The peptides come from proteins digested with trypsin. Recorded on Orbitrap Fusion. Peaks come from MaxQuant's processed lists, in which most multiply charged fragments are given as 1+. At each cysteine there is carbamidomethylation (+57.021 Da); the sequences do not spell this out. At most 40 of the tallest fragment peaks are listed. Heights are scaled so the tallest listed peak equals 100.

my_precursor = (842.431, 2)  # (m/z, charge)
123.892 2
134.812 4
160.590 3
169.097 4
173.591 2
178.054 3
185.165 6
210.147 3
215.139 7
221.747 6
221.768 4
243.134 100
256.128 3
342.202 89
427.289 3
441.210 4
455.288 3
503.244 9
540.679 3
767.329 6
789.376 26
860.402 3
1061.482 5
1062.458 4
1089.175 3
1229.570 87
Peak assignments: 789.38 y7; 860.40 y8; 1061.48 y10; 1229.57 y12; 243.13 b2; 342.20 b3; 455.29 b4; 215.14 a2; 427.29 a4; 169.10 int PA; 256.13 int PAS; 441.21 int PASNA
Best match: LEVIPASNAPNDQTSK
Estimated confidence: 90%
Other possibilities: n/a
Share of listed intensity explained: 86%; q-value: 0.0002; Precursor neutral mass: 1682.847 Da